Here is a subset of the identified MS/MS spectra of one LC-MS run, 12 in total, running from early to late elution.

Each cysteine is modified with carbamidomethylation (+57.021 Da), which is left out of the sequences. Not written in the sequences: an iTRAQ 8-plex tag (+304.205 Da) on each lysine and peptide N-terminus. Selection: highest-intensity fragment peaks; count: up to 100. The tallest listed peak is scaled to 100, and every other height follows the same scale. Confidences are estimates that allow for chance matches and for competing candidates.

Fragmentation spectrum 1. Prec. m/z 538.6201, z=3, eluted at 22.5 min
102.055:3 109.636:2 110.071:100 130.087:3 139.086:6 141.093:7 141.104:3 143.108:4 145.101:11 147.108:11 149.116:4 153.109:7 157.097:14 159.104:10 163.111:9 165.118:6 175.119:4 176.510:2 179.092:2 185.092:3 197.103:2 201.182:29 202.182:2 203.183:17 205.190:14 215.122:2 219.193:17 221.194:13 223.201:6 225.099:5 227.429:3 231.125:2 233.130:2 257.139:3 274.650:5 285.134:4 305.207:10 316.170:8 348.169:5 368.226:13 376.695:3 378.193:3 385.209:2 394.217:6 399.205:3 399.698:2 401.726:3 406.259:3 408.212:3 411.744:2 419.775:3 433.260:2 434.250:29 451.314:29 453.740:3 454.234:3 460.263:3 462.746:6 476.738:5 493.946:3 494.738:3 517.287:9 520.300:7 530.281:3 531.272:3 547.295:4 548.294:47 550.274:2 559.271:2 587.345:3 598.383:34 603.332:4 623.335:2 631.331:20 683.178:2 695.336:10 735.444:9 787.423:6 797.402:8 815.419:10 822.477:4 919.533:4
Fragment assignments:
| m/z | ion |
|---|---|
| 110.071 | imm H |
| 548.294 | b2 |
| 598.383 | y2 |
| 451.314 | y1 |
| 434.250 | b1 |
| 631.331 | b3-CH4SO |
| 157.097 | int. PS-CO |
| 368.226 | y3++ |
| 695.336 | b3 |
| 815.419 | b5-CH4SO |
| 735.444 | y3 |
| 517.287 | parent-CH4SO+++ |
| 520.300 | a2 |
| 225.099 | int. SH |
| 822.477 | y4 |
| 285.134 | int. HF |
| 919.533 | y5 |
| 460.263 | y5++ |
| 185.092 | int. PS |
| 530.281 | b2-H2O |
| 257.139 | int. HF-CO |
| 102.055 | imm E |
| 531.272 | b2-NH3 |
| 406.259 | a1 |
| 411.744 | y4++ |
| 197.103 | int. SH-CO |
Assignment: ENM[Oxidation]PSHFK (near certain)
Matched intensity: 54%; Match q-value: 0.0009

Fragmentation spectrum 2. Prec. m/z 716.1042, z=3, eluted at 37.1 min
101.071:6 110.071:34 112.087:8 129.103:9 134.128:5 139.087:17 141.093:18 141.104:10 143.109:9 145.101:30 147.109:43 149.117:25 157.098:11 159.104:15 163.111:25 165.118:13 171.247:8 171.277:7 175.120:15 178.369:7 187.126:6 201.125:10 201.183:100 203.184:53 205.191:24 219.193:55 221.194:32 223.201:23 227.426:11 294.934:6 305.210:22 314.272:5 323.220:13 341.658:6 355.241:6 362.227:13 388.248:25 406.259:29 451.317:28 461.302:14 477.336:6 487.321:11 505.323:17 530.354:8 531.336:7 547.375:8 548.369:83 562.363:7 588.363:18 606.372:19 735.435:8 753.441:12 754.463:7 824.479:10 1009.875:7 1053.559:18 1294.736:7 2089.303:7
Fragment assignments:
| m/z | ion |
|---|---|
| 548.369 | y2 |
| 406.259 | b1 |
| 451.317 | y1 |
| 305.210 | tag ion |
| 606.372 | b3 |
| 588.363 | b3-H2O |
| 1053.559 | b7 |
| 505.323 | b2 |
| 753.441 | b4 |
| 487.321 | b2-H2O |
| 824.479 | b5 |
| 547.375 | y4++ |
| 735.435 | b4-H2O |
| 531.336 | y2-NH3 |
| 477.336 | a2 |
Assignment: TVTFANDLKPK (near certain)
Matched intensity: 28%; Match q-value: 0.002; Protein's organism: Capra hircus

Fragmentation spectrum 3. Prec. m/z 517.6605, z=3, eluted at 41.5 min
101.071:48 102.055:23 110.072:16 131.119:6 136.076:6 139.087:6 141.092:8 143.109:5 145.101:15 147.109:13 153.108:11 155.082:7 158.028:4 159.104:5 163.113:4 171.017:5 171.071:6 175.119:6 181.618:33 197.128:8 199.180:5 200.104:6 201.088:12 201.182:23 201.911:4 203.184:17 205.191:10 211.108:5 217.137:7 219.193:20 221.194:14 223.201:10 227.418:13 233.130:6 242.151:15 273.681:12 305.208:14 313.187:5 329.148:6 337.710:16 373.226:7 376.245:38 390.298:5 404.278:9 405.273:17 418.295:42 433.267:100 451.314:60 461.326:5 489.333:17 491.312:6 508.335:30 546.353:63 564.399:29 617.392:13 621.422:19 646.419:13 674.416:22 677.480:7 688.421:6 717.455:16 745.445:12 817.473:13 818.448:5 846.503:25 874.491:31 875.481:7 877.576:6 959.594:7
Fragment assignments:
| m/z | ion |
|---|---|
| 433.267 | b1 |
| 546.353 | b2 |
| 451.314 | y1 |
| 101.071 | imm Q |
| 874.491 | b5 |
| 564.399 | y2 |
| 102.055 | imm E |
| 405.273 | a1 |
| 717.455 | a4 |
| 305.208 | tag ion |
| 617.392 | b3 |
| 745.445 | b4 |
| 677.480 | y3 |
| 313.187 | int. IAQ |
Assignment: QIAQEIIK (near certain)
Matched intensity: 40%; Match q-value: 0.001; Protein's organism: Capra hircus

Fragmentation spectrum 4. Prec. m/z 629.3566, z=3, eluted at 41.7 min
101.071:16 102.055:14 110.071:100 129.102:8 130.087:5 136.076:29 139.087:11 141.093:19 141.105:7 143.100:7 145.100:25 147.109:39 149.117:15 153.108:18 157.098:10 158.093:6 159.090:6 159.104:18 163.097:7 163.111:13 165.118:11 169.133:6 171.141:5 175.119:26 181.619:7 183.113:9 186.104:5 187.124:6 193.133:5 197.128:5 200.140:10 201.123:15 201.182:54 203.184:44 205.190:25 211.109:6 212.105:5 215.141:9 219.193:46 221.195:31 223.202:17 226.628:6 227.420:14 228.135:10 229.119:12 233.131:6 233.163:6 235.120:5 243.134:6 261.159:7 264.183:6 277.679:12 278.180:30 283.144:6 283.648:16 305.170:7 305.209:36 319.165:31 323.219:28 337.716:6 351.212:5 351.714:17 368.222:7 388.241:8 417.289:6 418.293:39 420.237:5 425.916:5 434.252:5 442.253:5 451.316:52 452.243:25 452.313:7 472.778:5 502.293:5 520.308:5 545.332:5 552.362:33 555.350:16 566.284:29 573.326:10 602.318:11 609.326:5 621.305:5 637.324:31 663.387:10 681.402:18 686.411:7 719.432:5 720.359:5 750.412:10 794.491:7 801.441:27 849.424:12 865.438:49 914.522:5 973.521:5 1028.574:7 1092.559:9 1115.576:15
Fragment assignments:
| m/z | ion |
|---|---|
| 451.316 | y1 |
| 865.438 | b5 |
| 305.209 | tag ion |
| 552.362 | y2 |
| 637.324 | b3 |
| 566.284 | b2 |
| 801.441 | b5-CH4SO |
| 452.243 | b1 |
| 681.402 | y3 |
| 102.055 | imm E |
| 750.412 | b4 |
| 573.326 | b3-CH4SO |
| 663.387 | y3-H2O |
| 1092.559 | b7 |
| 794.491 | y4 |
| 686.411 | b4-CH4SO |
| 914.522 | b6-CH4SO |
| 502.293 | b2-CH4SO |
| 609.326 | a3 |
Assignment: M[Oxidation]NALDLNLETK (near certain)
Matched intensity: 25%; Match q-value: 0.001

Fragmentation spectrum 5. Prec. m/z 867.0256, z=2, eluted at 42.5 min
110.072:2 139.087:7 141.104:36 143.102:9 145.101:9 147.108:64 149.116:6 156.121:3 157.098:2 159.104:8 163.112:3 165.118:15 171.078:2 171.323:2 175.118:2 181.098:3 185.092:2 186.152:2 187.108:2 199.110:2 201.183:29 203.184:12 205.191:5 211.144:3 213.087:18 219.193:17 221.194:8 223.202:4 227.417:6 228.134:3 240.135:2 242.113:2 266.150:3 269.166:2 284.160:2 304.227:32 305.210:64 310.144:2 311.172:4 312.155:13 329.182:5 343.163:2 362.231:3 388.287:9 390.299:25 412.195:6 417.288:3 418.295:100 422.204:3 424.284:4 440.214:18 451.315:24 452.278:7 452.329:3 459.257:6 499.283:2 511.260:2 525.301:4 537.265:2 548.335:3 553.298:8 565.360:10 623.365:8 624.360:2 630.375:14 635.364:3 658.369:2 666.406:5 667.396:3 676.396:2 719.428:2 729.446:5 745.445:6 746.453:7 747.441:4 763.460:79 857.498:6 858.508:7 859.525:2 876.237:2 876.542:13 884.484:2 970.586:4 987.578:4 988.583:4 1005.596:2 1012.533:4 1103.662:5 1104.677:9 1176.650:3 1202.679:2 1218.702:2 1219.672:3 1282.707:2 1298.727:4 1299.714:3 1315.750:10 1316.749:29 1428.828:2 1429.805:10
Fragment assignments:
| m/z | ion |
|---|---|
| 418.295 | b1 |
| 763.460 | y4 |
| 305.210 | tag ion |
| 390.299 | a1 |
| 451.315 | y1 |
| 440.214 | int. PDVQ |
| 630.375 | b3 |
| 312.155 | int. PDV |
| 876.542 | y5 |
| 565.360 | y2 |
| 1315.750 | y9 |
| 553.298 | int. PDVQL |
| 858.508 | parent-NH3++ |
| 857.498 | b5 |
| 745.445 | y4-H2O |
| 1103.662 | y7 |
| 666.406 | y3 |
| 729.446 | b4 |
| 970.586 | b6 |
| 1298.727 | y9-NH3 |
| 988.583 | y6-NH3 iso1 |
| 987.578 | y6-NH3 |
| 548.335 | y2-NH3 |
| 1218.702 | y8 |
| 658.369 | y9++ |
| 859.525 | y5-NH3 |
Assignment: LPDVQLPTNK (near certain)
Matched intensity: 47%; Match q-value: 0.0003; Protein's organism: Capra hircus

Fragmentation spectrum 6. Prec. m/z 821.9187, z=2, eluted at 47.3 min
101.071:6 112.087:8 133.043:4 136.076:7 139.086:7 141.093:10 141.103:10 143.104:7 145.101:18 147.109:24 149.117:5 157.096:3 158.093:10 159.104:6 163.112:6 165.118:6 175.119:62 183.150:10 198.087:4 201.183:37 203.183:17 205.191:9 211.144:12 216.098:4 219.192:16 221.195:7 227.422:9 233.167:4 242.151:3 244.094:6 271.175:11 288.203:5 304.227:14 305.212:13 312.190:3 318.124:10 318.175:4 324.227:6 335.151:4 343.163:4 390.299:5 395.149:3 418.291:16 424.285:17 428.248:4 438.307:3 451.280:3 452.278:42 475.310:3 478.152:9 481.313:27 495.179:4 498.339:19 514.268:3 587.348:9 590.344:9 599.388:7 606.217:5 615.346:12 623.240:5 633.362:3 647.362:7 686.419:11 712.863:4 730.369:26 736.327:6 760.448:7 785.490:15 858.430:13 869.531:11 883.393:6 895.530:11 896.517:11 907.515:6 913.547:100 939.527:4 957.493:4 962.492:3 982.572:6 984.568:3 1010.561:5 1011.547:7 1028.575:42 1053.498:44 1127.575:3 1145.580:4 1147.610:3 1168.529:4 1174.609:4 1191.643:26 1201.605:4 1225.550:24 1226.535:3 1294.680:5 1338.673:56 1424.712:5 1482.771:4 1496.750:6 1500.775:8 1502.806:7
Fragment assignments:
| m/z | ion |
|---|---|
| 175.119 | y1 |
| 1053.498 | y8 |
| 1225.550 | y10 |
| 418.291 | b1 |
| 305.212 | tag ion |
| 318.124 | y2-NH3 |
| 158.093 | y1-NH3 |
| 590.344 | b3 |
| 478.152 | y3-NH3 |
| 112.087 | imm R-NH3 |
| 760.448 | b5 |
| 647.362 | b4 |
| 736.327 | y5 |
| 101.071 | imm Q |
| 907.515 | b6 |
| 883.393 | y6 |
| 390.299 | a1 |
| 623.240 | y4 |
| 606.217 | y4-NH3 |
| 343.163 | int. GDGL |
| 1168.529 | y9 |
| 495.179 | y3 |
| 335.151 | y2 |
| 133.043 | imm C(cam) |
| 475.310 | b2 |
Assignment: LGDGLFLQCCR (near certain)
Matched intensity: 25%; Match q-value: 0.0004; Protein's organism: Capra hircus
Apparently also in the isolation window: FYNQVSTPLLR/2 at m/z 821.46, with y2 288.203, y4 498.339, y5 599.388, b2 615.346, y6 686.419, y7 785.490, y8 913.547

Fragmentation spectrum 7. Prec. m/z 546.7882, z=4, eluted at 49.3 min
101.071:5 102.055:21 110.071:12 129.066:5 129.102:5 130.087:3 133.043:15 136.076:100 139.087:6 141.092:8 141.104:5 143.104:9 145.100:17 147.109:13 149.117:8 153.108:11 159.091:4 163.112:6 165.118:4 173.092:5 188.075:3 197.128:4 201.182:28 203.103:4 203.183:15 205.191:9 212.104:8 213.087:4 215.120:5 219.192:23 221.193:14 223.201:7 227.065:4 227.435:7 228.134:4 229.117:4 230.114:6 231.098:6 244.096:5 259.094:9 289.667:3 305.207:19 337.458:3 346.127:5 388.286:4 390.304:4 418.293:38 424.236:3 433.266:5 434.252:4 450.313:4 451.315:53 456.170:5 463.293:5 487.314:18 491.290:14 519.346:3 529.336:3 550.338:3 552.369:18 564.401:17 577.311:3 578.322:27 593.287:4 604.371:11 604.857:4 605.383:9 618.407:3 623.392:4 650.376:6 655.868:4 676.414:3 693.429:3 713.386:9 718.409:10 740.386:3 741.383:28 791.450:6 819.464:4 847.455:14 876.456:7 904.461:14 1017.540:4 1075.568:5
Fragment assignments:
| m/z | ion |
|---|---|
| 136.076 | imm Y |
| 451.315 | y1 |
| 418.293 | b1 |
| 741.383 | b3 |
| 578.322 | b2 |
| 102.055 | imm E |
| 552.369 | y2 |
| 133.043 | imm C(cam) |
| 904.461 | b4 |
| 605.383 | y3-H2O |
| 713.386 | a3 |
| 876.456 | a4 |
| 791.450 | y5-H2O |
| 1017.540 | b5 |
| 390.304 | a1 |
| 623.392 | y3 |
| 676.414 | y4-H2O |
| 550.338 | a2 |
Assignment: LCYYIGATEDAATK (near certain)
Matched intensity: 43%; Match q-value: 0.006

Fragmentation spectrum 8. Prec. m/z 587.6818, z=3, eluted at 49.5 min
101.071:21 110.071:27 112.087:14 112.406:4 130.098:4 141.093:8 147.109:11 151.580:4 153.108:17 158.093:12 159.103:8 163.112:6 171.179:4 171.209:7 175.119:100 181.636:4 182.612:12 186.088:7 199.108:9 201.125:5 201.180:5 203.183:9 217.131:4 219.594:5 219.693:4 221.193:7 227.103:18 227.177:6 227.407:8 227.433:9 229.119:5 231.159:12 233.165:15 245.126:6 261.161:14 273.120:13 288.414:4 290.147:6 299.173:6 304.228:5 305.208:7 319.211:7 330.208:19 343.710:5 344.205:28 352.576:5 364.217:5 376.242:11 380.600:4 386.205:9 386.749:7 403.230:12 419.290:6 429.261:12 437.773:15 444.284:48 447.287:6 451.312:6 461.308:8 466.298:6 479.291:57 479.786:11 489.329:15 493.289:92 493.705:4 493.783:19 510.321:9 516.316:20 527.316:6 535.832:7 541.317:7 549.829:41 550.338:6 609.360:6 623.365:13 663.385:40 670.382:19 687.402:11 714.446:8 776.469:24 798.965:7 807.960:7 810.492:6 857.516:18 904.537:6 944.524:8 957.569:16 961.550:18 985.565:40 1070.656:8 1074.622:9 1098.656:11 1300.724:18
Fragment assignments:
| m/z | ion |
|---|---|
| 175.119 | y1 |
| 493.289 | b6++ |
| 549.829 | b7++ |
| 663.385 | y5 |
| 985.565 | b6 |
| 344.205 | b3++ |
| 776.469 | y6 |
| 101.071 | imm Q |
| 516.316 | y4 |
| 670.382 | b3-NH3 |
| 227.103 | int. PE |
| 1300.724 | y11 |
| 961.550 | y8 |
| 857.516 | b5 |
| 233.165 | int. IF-CO |
| 261.161 | int. IF |
| 112.087 | imm R-NH3 |
| 273.120 | y2-NH3 |
| 623.365 | b8++ |
| 403.230 | y3 |
| 158.093 | y1-NH3 |
| 429.261 | b5++ |
| 231.159 | b1++ |
| 687.402 | b3 |
| 1098.656 | b7 |
| 1074.622 | y9 |
| 199.108 | int. PE-CO |
| 386.205 | y3-NH3 |
| 1070.656 | a7 |
| 461.308 | b1 |
| 944.524 | y8-NH3 |
| 186.088 | int. GQ |
| 541.317 | b7-NH3++ |
| 290.147 | y2 |
| 227.177 | int. LL |
| 299.173 | int. IGQ |
| 904.537 | y7 |
| 229.119 | int. LD |
| 201.125 | int. LD-CO |
Assignment: RPEIGQIFLLDR (near certain)
Matched intensity: 58%; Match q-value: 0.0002; Protein's organism: Capra hircus

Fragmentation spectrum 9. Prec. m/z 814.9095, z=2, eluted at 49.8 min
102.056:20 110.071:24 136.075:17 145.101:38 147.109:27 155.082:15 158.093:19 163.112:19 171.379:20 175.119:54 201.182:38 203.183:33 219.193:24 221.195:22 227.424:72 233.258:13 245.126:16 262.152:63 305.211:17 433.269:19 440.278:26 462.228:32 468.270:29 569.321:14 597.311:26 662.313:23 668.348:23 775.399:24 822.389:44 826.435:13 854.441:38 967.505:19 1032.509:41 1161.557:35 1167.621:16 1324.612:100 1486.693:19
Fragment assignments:
| m/z | ion |
|---|---|
| 262.152 | y2 |
| 175.119 | y1 |
| 1032.509 | y9 |
| 854.441 | b4 |
| 1161.557 | y10 |
| 462.228 | y4 |
| 468.270 | b1 |
| 440.278 | a1 |
| 597.311 | b2 |
| 775.399 | y7 |
| 662.313 | y6 |
| 668.348 | b3 |
| 102.056 | imm E |
| 158.093 | y1-NH3 |
| 967.505 | b5 |
| 305.211 | tag ion |
| 136.075 | imm Y |
| 245.126 | y2-NH3 |
| 1167.621 | b7 |
| 569.321 | a2 |
Assignment: YEAWLAEAESR (near certain)
Matched intensity: 50%; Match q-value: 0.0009; Protein's organism: Capra hircus

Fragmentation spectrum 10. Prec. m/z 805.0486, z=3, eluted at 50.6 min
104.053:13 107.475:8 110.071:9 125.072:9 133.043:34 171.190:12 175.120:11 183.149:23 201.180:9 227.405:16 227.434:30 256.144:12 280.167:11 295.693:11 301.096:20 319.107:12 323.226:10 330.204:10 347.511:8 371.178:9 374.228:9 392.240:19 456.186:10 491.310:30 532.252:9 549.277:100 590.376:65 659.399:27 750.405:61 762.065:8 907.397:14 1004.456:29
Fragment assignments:
| m/z | ion |
|---|---|
| 549.277 | y4 |
| 590.376 | b3 |
| 750.405 | b4 |
| 133.043 | imm C(cam) |
| 491.310 | b2 |
| 1004.456 | y8 |
| 301.096 | int. CAS-H2O |
| 392.240 | b1 |
| 907.397 | y7 |
| 104.053 | imm M |
| 319.107 | int. CAS |
| 175.120 | y1 |
| 456.186 | int. PWGD |
| 532.252 | y4-NH3 |
Assignment: SVVCPICASMPWGDPNYR (very likely)
Matched intensity: 65%; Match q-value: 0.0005

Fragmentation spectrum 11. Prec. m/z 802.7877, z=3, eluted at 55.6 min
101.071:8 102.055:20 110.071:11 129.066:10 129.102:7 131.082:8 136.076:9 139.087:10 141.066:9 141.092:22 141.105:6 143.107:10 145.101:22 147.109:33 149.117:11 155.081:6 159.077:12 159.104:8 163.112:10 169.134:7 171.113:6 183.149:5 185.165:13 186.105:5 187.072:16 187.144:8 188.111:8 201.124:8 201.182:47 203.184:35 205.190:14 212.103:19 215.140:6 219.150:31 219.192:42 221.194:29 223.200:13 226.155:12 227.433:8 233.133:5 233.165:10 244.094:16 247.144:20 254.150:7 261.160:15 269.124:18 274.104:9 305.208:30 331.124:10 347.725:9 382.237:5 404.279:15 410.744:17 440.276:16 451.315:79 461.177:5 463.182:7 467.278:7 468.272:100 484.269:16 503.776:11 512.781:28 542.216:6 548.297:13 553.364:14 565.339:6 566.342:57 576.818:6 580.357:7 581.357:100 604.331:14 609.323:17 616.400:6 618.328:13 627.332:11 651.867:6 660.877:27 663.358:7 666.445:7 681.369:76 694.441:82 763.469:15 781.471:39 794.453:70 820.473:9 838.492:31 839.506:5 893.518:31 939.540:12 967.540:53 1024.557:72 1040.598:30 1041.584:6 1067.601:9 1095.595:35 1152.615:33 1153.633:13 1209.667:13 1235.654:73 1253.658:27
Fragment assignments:
| m/z | ion |
|---|---|
| 468.272 | b1 |
| 581.357 | b2 |
| 694.441 | b3 |
| 451.315 | y1 |
| 681.369 | y3 |
| 1235.654 | b10-H2O |
| 1024.557 | b7 |
| 794.453 | y4 |
| 566.342 | y2 |
| 967.540 | b6 |
| 781.471 | b4 |
| 1095.595 | b8 |
| 1152.615 | b9 |
| 838.492 | b5 |
| 219.150 | int. FV-CO |
| 893.518 | y5 |
| 1040.598 | y6 |
| 305.208 | tag ion |
| 1253.658 | b10 |
| 247.144 | int. FV |
| 102.055 | imm E |
| 440.276 | a1 |
| 187.072 | int. GE |
| 244.094 | int. GEG |
| 261.160 | int. IF |
| 763.469 | b4-H2O |
| 553.364 | a2 |
| 159.077 | int. GT |
| 939.540 | a6 |
| 129.066 | int. GA |
| 331.124 | int. SGEG |
| 233.165 | int. IF-CO |
| 136.076 | imm Y |
| 274.104 | int. SGE |
| 141.066 | int. GT-H2O |
| 1067.601 | a8 |
| 101.071 | int. GA-CO |
| 201.124 | int. LS |
| 131.082 | int. GT-CO |
| 666.445 | a3 |
| 663.358 | y3-H2O |
Assignment: YILSGEGAGTIFVIDDK (very likely)
Matched intensity: 63%; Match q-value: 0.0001

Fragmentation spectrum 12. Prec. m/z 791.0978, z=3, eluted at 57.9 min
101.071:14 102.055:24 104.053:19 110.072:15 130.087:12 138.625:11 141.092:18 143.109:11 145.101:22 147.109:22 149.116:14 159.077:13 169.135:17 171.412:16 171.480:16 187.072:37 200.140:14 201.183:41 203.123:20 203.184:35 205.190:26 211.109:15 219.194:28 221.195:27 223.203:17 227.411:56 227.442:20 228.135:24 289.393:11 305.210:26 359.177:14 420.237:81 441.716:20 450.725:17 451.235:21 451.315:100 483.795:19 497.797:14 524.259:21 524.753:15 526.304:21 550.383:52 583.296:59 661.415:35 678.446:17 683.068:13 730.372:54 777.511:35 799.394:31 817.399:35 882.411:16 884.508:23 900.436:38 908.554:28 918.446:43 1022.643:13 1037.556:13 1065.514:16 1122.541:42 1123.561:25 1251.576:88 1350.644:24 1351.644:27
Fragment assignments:
| m/z | ion |
|---|---|
| 451.315 | y1 |
| 1251.576 | b8 |
| 420.237 | b1 |
| 583.296 | b2 |
| 730.372 | b3 |
| 550.383 | y2 |
| 918.446 | b5 |
| 1122.541 | b7 |
| 900.436 | b5-H2O |
| 187.072 | int. GE |
| 661.415 | y3-NH3 |
| 817.399 | b4 |
| 777.511 | y4 |
| 799.394 | b4-H2O |
| 908.554 | y5 |
| 1351.644 | b9 iso1 |
| 305.210 | tag ion |
| 1350.644 | b9 |
| 102.055 | imm E |
| 228.135 | int. VQ |
| 104.053 | imm M |
| 678.446 | y3 |
| 1065.514 | b6 |
| 101.071 | imm Q |
| 200.140 | int. VQ-CO |
| 159.077 | int. GE-CO |
Assignment: DYFSTFGEVLMVQVK (near certain)
Matched intensity: 57%; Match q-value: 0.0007; Protein's organism: Capra hircus

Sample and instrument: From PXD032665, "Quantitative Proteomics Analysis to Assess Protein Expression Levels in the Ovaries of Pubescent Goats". Species sampled: Capra hircus. Experimental condition: strain: Anhui white goat; material: ovary; itraq mix: prepubertal and pubertal ovaries. For digestion, trypsin was used. The instrument used was Q Exactive HF.